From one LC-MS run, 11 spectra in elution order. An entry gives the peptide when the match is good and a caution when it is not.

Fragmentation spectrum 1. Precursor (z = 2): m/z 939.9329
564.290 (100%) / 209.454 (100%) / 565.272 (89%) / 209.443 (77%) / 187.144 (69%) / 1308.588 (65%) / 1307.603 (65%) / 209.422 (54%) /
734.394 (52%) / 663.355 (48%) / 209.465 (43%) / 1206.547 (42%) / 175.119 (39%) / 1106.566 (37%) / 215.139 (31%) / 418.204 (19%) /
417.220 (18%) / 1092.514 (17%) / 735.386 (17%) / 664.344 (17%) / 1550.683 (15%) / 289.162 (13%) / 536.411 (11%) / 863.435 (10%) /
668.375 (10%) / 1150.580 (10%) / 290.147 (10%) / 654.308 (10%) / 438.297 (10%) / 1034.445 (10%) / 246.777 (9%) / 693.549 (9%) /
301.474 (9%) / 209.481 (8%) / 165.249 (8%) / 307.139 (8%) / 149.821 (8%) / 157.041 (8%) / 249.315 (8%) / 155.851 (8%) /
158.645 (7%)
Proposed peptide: TLNN[+0.9840]QTDNNQAVFQN[+0.9840]R
Estimated confidence: outside chance, 30%
Other possibilities: TLNN[+0.9840]QTDNNQ[+0.9840]AVFQNR, outside chance, 20%; TLNN[+0.9840]QTDNNQAVFQ[+0.9840]NR, outside chance, 10%; TLNN[+0.9840]QTDN[+0.9840]NQAVFQNR, outside chance, 10%
Ion assignments (top candidate):
m/z 175.12: y1
m/z 187.14: a2
m/z 215.14: b2
m/z 290.15: y2
m/z 418.20: y3
m/z 565.27: y4
m/z 654.31: y11^2
m/z 664.34: y5
m/z 735.39: y6
m/z 863.44: y7
m/z 1206.55: y10
m/z 1307.60: y11
m/z 1550.68: y13

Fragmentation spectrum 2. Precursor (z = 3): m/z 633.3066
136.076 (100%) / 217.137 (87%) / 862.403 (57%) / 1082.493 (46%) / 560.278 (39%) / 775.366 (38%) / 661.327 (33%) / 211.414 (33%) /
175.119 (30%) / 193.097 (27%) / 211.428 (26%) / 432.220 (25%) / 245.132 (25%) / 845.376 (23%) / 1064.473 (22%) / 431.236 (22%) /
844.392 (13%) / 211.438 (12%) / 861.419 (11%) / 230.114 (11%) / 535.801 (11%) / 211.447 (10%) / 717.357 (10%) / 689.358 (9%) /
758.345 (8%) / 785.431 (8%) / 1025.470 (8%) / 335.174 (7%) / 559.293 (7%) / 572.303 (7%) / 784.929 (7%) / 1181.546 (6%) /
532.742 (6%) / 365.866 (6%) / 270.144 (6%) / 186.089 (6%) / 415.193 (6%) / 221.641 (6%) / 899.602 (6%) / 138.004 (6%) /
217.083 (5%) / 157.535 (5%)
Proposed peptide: MLGQSSLVGYSNTQAAN[+0.9840]R
Estimated confidence: probable, 90%
Other possibilities: MLGQSSLVGYSNTQ[+0.9840]AANR, outside chance, 5%
Elemental formula: C78H128N24O29S | Source protein: Phycobilisome 8.9 kDa linker polypeptide, phycocyanin-associated, rod (cpcD, P73202)
Ion assignments (top candidate):
m/z 136.08: imm(Y)
m/z 175.12: y1
m/z 186.09: internal GQ
m/z 217.14: a2
m/z 230.11: internal TQ
m/z 245.13: b2
m/z 415.19: y4-NH3
m/z 432.22: y4
m/z 532.74: y10-H2O^2
m/z 560.28: y5
m/z 661.33: y6
m/z 717.36: b7
m/z 758.35: y7-NH3
m/z 775.37: y7
m/z 844.39: y8-H2O
m/z 845.38: y8-NH3
m/z 862.40: y8
m/z 1025.47: y9
m/z 1064.47: y10-H2O
m/z 1082.49: y10
m/z 1181.55: y11

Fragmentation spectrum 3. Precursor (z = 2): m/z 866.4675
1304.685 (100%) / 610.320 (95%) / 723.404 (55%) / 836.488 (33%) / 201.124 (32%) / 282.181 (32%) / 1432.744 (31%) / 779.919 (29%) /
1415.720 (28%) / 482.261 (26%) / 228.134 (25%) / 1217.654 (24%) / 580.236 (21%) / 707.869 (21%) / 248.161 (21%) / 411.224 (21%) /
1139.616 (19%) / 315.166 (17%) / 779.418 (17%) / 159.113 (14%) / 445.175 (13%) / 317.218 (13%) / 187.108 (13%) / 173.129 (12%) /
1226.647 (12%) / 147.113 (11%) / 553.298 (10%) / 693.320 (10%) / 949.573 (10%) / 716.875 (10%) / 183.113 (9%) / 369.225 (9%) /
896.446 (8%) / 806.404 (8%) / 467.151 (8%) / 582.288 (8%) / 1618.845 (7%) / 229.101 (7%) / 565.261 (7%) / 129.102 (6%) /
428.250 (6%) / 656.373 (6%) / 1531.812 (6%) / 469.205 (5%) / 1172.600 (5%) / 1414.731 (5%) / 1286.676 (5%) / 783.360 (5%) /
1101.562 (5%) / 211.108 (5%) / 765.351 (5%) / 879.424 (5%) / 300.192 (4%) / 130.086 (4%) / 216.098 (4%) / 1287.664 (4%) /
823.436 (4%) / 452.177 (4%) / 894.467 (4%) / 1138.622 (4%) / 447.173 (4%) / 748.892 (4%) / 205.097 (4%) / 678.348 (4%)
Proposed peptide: ISVQSNGN[-17.0265]LLIGAAYTK
Estimated confidence: outside chance, 35%
Other possibilities: ISVQSN[-17.0265]GNLLIGAAYTK, outside chance, 35%
Ion assignments (top candidate):
m/z 129.10: y1-H2O
m/z 130.09: y1-NH3
m/z 147.11: y1
m/z 159.11: internal SV-CO
m/z 173.13: a2
m/z 183.11: b2-H2O
m/z 187.11: internal SV
m/z 201.12: b2
m/z 211.11: internal N[-17.0265]L
m/z 216.10: internal QS
m/z 228.13: internal VQ
m/z 248.16: y2
m/z 282.18: b3-H2O
m/z 300.19: b3
m/z 315.17: internal SVQ
m/z 411.22: y3
m/z 428.25: b4
m/z 482.26: y4
m/z 553.30: y5
m/z 610.32: y6
m/z 707.87: y14-H2O^2
m/z 716.88: y14^2
m/z 723.40: y7
m/z 765.35: b8-H2O
m/z 783.36: b8
m/z 836.49: y8
m/z 879.42: b9-NH3
m/z 896.45: b9
m/z 949.57: y9
m/z 1217.65: y12
m/z 1286.68: y13-H2O
m/z 1287.66: y13-NH3
m/z 1304.69: y13
m/z 1414.73: y14-H2O
m/z 1415.72: y14-NH3
m/z 1432.74: y14
m/z 1531.81: y15
m/z 1618.85: y16

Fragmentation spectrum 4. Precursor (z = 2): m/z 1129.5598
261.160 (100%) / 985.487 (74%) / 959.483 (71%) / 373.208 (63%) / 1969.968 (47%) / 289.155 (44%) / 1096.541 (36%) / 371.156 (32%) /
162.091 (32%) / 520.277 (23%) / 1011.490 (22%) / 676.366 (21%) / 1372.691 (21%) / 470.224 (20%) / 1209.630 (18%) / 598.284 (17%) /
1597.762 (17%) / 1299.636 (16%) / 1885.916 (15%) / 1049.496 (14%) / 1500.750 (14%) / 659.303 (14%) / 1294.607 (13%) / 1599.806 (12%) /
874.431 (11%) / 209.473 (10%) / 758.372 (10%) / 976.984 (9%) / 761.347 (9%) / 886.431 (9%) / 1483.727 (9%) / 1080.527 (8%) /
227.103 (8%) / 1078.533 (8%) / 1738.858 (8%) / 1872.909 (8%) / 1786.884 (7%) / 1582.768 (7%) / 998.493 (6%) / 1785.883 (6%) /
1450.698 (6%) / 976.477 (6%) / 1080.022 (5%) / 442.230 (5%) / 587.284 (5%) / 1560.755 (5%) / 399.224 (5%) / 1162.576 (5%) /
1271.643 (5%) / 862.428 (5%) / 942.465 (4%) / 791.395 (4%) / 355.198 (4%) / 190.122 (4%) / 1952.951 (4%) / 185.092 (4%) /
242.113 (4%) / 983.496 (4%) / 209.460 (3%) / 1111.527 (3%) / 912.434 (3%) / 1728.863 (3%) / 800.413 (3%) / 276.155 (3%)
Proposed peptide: [+26.0157]-VYPSGEVQYLHPADGVFPEK
Estimated confidence: uncertain, 40%
Ion assignments:
m/z 185.09: internal PS
m/z 227.10: internal PE
m/z 242.11: internal PSG
m/z 261.16: a2
m/z 276.16: y2
m/z 289.16: b2
m/z 355.20: y3-H2O
m/z 371.16: internal PSGE
m/z 373.21: y3
m/z 470.22: internal PSGEV
m/z 520.28: y4
m/z 587.28: internal PADGVF
m/z 598.28: internal PSGEVQ
m/z 659.30: b6
m/z 676.37: y6
m/z 758.37: b7
m/z 791.40: y7
m/z 800.41: y14^2
m/z 862.43: y8
m/z 886.43: b8
m/z 942.47: y9-NH3
m/z 959.48: y9
m/z 976.48: y18-H2O^2
m/z 976.98: y18-H2O^2 isotope
m/z 985.49: y18^2
m/z 1049.50: b9
m/z 1078.53: y10-H2O
m/z 1096.54: y10
m/z 1162.58: b10
m/z 1209.63: y11
m/z 1271.64: a11
m/z 1299.64: b11
m/z 1372.69: y12
m/z 1450.70: b13-NH3
m/z 1483.73: y13-NH3
m/z 1500.75: y13
m/z 1582.77: b14
m/z 1599.81: y14
m/z 1728.86: y15
m/z 1738.86: b16
m/z 1785.88: y16
m/z 1786.88: y16 isotope
m/z 1872.91: y17
m/z 1885.92: b17
m/z 1952.95: y18-NH3
m/z 1969.97: y18

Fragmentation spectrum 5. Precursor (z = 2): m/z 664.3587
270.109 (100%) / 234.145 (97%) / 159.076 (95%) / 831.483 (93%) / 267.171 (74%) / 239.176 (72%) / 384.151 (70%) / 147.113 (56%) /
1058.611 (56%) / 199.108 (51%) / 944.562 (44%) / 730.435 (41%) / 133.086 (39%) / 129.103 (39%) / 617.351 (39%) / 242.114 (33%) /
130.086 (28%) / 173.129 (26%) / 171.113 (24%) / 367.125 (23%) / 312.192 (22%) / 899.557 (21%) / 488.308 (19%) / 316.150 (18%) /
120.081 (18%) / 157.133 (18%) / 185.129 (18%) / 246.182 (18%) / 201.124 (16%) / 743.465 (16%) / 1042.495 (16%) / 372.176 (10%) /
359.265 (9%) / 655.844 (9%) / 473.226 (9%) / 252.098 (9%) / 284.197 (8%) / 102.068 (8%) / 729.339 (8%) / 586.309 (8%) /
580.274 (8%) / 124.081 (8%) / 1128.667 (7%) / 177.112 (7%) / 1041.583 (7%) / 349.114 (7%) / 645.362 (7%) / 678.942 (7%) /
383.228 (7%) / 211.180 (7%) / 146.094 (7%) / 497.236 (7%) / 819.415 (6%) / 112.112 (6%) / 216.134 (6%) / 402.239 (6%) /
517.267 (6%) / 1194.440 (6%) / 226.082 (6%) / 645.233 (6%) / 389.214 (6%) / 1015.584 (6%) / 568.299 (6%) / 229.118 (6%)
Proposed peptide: [+26.0157]-DQNLTIEELVK
Estimated confidence: favoured, 80%
Ion assignments:
m/z 129.10: y1-H2O
m/z 130.09: y1-NH3
m/z 147.11: y1
m/z 242.11: a2
m/z 246.18: y2
m/z 252.10: b2-H2O
m/z 270.11: b2
m/z 359.27: y3
m/z 367.13: b3-NH3
m/z 372.18: internal IEE
m/z 384.15: b3
m/z 473.23: internal TIEE
m/z 488.31: y4
m/z 497.24: b4
m/z 580.27: b5-H2O
m/z 617.35: y5
m/z 655.84: parent-NH3^2
m/z 730.44: y6
m/z 831.48: y7
m/z 944.56: y8
m/z 1041.58: y9-NH3
m/z 1058.61: y9

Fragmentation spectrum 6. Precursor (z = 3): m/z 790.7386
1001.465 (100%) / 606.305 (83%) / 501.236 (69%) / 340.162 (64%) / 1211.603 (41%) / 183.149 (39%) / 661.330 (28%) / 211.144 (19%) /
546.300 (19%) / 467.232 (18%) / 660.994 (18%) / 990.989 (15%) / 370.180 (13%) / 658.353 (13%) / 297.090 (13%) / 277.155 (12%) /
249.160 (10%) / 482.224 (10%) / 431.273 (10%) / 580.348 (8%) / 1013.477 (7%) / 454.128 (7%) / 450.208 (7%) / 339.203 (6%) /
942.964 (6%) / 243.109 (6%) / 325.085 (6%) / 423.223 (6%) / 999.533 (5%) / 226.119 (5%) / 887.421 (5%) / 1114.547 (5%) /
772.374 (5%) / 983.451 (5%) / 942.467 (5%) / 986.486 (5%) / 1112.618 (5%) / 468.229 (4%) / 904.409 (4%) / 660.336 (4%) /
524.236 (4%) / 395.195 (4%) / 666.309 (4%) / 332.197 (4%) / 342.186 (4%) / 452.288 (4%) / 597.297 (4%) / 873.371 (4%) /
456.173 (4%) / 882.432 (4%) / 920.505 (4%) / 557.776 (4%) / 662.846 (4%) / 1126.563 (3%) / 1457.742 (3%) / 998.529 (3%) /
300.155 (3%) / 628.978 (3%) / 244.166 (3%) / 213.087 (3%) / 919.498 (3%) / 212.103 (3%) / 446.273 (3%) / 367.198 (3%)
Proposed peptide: IYLPPDVN[+0.9840]SLLSVADHC[+57.0215]LQSK
Estimated confidence: uncertain, 55%
Ion assignments:
m/z 249.16: a2
m/z 277.16: b2
m/z 660.99: y18^3
m/z 661.33: y18^3 isotope
m/z 772.37: y6
m/z 942.47: y17^2
m/z 942.96: y17^2 isotope
m/z 990.99: y18^2
m/z 1457.74: y13

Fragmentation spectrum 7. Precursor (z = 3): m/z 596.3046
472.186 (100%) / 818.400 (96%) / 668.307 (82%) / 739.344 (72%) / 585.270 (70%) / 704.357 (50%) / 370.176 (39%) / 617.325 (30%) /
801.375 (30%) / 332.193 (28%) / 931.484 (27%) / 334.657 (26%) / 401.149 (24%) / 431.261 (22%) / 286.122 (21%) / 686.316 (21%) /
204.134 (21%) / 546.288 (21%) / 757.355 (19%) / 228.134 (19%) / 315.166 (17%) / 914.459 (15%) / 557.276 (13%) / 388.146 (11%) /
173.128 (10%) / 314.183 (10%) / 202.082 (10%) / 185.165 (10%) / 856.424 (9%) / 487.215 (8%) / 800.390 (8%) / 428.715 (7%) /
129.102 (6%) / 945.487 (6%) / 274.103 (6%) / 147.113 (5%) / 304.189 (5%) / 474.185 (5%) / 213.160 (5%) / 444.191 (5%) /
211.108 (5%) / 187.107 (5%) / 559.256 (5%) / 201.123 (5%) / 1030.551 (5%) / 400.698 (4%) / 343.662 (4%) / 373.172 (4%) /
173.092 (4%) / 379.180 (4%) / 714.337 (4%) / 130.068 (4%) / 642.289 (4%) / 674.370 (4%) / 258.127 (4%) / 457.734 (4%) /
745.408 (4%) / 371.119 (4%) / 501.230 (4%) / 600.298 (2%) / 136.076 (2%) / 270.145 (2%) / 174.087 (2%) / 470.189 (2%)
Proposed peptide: [+26.0157]-MQDAITAVINSADVQGK
Estimated confidence: probable, 90%
Source protein: Allophycocyanin beta chain (apcB, Q01952)
Ion assignments:
m/z 129.10: y1-H2O
m/z 130.07: a1
m/z 147.11: y1
m/z 173.09: internal TA
m/z 174.09: internal NS-CO
m/z 185.17: internal VI-CO
m/z 187.11: y2-NH3
m/z 202.08: internal NS
m/z 204.13: y2
m/z 213.16: internal VI
m/z 228.13: internal IN
m/z 258.13: a2
m/z 274.10: internal SAD
m/z 286.12: b2
m/z 314.18: y3-H2O
m/z 315.17: y3-NH3
m/z 332.19: y3
m/z 373.17: internal SADV
m/z 388.15: internal NSAD
m/z 400.70: y8-H2O^2
m/z 401.15: b3
m/z 431.26: y4
m/z 444.19: a4
m/z 457.73: y9-NH3^2
m/z 472.19: b4
m/z 546.29: y5
m/z 557.28: a5
m/z 585.27: b5
m/z 600.30: y6-NH3
m/z 617.33: y6
m/z 668.31: b6-H2O
m/z 686.32: b6
m/z 704.36: y7
m/z 739.34: b7-H2O
m/z 757.36: b7
m/z 800.39: y8-H2O
m/z 801.38: y8-NH3
m/z 818.40: y8
m/z 856.42: b8
m/z 914.46: y9-NH3
m/z 931.48: y9
m/z 1030.55: y10

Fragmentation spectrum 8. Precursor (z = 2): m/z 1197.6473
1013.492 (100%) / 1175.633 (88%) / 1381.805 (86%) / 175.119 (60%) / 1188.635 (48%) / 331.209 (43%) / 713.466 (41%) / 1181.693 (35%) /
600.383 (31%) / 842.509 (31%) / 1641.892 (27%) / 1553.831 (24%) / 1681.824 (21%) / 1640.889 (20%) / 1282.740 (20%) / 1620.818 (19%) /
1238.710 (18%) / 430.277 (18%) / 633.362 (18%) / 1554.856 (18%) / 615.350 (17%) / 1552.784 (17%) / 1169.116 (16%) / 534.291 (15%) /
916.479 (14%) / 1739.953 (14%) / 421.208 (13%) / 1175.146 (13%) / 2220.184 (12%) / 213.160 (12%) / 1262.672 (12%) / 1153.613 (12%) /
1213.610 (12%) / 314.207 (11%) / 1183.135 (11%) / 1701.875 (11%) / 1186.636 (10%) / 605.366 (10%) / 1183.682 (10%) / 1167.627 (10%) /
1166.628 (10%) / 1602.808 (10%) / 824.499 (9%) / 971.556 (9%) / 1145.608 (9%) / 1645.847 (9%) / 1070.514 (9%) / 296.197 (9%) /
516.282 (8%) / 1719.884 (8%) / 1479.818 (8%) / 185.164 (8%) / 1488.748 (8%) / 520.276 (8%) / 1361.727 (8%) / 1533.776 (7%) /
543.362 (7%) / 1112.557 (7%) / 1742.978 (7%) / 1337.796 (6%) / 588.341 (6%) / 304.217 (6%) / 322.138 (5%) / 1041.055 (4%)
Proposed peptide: no reliable match

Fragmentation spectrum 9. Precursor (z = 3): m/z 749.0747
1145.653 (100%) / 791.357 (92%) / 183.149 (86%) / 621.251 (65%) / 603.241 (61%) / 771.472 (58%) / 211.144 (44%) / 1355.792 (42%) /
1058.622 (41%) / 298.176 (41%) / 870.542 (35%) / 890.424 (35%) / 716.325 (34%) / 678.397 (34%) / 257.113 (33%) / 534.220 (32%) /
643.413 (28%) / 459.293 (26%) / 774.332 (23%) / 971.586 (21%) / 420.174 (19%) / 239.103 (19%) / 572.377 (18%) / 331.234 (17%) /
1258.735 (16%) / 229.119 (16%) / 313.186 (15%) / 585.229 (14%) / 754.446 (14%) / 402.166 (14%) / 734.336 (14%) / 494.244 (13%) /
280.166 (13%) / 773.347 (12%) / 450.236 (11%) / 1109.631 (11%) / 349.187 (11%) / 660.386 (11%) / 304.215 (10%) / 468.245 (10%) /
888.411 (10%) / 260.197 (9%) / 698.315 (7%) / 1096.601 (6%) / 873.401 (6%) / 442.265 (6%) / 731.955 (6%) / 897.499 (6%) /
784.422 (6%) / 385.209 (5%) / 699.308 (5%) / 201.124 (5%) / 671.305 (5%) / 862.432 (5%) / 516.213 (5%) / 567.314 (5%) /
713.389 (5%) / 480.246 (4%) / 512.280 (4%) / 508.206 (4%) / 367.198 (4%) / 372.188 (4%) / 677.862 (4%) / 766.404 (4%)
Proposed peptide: [+26.0157]-ETYNSLGVPISSTVQAIQAIK
Estimated confidence: probable, 85%
Source protein: Allophycocyanin beta chain (apcB, Q01952)
Ion assignments:
m/z 183.15: internal PI-CO
m/z 201.12: internal SL
m/z 211.14: internal PI
m/z 229.12: a2
m/z 239.10: b2-H2O
m/z 257.11: b2
m/z 260.20: y2
m/z 280.17: internal PIS-H2O
m/z 298.18: internal PIS
m/z 313.19: internal QAI
m/z 331.23: y3
m/z 372.19: internal NSLG
m/z 385.21: internal PISS
m/z 402.17: b3-H2O
m/z 420.17: b3
m/z 442.27: y4-NH3
m/z 459.29: y4
m/z 516.21: b4-H2O
m/z 534.22: b4
m/z 572.38: y5
m/z 603.24: b5-H2O
m/z 621.25: b5
m/z 643.41: y6
m/z 678.40: y13^2
m/z 716.33: b6-H2O
m/z 734.34: b6
m/z 754.45: y7-NH3
m/z 771.47: y7
m/z 773.35: b7-H2O
m/z 774.33: b7-NH3
m/z 791.36: b7
m/z 862.43: a8
m/z 870.54: y8
m/z 873.40: b8-NH3
m/z 890.42: b8
m/z 971.59: y9
m/z 1058.62: y10
m/z 1145.65: y11
m/z 1258.74: y12
m/z 1355.79: y13

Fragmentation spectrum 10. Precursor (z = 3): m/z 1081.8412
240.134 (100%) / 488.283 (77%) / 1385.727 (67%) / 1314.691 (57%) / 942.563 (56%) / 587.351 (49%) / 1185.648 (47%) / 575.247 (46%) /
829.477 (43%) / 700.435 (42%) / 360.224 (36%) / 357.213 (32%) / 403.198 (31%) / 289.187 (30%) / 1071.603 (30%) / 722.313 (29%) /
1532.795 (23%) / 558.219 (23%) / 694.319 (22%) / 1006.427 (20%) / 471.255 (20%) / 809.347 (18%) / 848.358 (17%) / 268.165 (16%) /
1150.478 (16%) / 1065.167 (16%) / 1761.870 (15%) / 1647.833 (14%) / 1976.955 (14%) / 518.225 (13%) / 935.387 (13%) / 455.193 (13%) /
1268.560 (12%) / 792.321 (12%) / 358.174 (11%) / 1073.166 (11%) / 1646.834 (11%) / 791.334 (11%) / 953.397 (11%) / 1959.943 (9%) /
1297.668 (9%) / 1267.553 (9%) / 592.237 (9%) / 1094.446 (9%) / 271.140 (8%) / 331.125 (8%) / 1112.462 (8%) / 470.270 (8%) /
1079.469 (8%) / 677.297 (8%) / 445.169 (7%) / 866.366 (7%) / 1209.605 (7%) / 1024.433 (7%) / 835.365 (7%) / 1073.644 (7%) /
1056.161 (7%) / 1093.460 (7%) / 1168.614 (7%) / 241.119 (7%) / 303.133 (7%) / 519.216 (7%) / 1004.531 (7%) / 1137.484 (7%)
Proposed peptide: VNYNGFS[+27.9949]GSASGVNTNNFAENELELVQAAAK
Estimated confidence: uncertain, 40%
Other possibilities: VNYNGFSGSAS[+27.9949]GVNTNNFAENELELVQAAAK, outside chance, 15%; VNYNGFSGS[+27.9949]ASGVNTNNFAENELELVQAAAK, outside chance, 15%
Ion assignments (top candidate):
m/z 271.14: internal GVN
m/z 289.19: y3
m/z 331.13: internal S[+27.9949]GSA
m/z 358.17: internal SGVN
m/z 360.22: y4
m/z 471.26: y5-NH3
m/z 488.28: y5
m/z 587.35: y6
m/z 700.44: y7
m/z 829.48: y8
m/z 942.56: y9
m/z 1071.60: y10
m/z 1094.45: b11-H2O
m/z 1112.46: b11
m/z 1168.61: y11-NH3
m/z 1185.65: y11
m/z 1268.56: b13
m/z 1297.67: y12-NH3
m/z 1314.69: y12
m/z 1385.73: y13
m/z 1532.80: y14
m/z 1646.83: y15
m/z 1647.83: y15 isotope

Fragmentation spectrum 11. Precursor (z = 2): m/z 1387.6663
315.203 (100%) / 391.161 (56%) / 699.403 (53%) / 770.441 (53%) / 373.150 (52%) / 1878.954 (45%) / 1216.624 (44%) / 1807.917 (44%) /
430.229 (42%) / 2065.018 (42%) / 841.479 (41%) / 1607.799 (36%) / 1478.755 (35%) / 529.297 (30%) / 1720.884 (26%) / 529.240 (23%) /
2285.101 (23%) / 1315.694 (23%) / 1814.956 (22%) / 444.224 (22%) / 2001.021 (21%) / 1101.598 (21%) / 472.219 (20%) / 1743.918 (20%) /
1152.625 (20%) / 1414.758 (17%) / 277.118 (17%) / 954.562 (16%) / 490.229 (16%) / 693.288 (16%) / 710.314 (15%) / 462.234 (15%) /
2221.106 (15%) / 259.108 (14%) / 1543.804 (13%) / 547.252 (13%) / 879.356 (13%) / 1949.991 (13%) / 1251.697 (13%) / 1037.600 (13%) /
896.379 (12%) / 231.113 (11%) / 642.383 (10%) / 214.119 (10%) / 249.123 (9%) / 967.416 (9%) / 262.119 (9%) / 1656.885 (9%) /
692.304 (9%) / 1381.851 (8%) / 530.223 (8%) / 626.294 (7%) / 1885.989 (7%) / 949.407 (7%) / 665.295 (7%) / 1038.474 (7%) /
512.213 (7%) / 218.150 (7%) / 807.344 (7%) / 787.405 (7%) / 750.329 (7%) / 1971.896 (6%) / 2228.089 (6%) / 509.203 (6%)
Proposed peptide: EFNVGYN[+0.9840]AASLEYVDM[+15.9949]LAAGIVDPAK
Estimated confidence: secure, 99%
Elemental formula: C124H188N28O42S | Source protein: Chaperonin GroEL 1 (groEL1, Q05972)
Ion assignments:
m/z 214.12: internal NV
m/z 218.15: y2
m/z 249.12: a2
m/z 259.11: b2-H2O
m/z 262.12: internal FN
m/z 277.12: b2
m/z 315.20: y3
m/z 373.15: b3-H2O
m/z 391.16: b3
m/z 430.23: y4
m/z 462.23: a4
m/z 472.22: b4-H2O
m/z 490.23: b4
m/z 529.24: b5-H2O
m/z 529.30: y5
m/z 530.22: b5-NH3
m/z 547.25: b5
m/z 642.38: y6
m/z 692.30: b6-H2O
m/z 693.29: b6-NH3
m/z 699.40: y7
m/z 710.31: b6
m/z 770.44: y8
m/z 841.48: y9
m/z 879.36: b8-NH3
m/z 896.38: b8
m/z 949.41: b9-H2O
m/z 954.56: y10
m/z 967.42: b9
m/z 1037.60: y11-CH4SO
m/z 1101.60: y11
m/z 1152.63: y12-CH4SO
m/z 1216.62: y12
m/z 1251.70: y13-CH4SO
m/z 1315.69: y13
m/z 1414.76: y14-CH4SO
m/z 1478.76: y14
m/z 1543.80: y15-CH4SO
m/z 1607.80: y15
m/z 1656.89: y16-CH4SO
m/z 1720.88: y16
m/z 1743.92: y17-CH4SO
m/z 1807.92: y17
m/z 1814.96: y18-CH4SO
m/z 1878.95: y18
m/z 1885.99: y19-CH4SO
m/z 1949.99: y19
m/z 2001.02: y20-CH4SO
m/z 2065.02: y20
m/z 2221.11: y22-CH4SO
m/z 2228.09: y21
m/z 2285.10: y22

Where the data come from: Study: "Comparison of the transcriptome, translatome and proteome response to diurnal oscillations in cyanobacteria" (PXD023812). The sample under study is from Synechocystis sp. PCC 6803 substr. GT-I. Experimental condition: strain: PCC 6803 substrain GT-I; material: cells; medium: BG-11; setting: turbidostat photobioreactor, artificial day-night light regime, 7% CO2. Digestion was done with trypsin. The peptide ions were fragmented by HCD; the mass spectrometer was Q Exactive HF.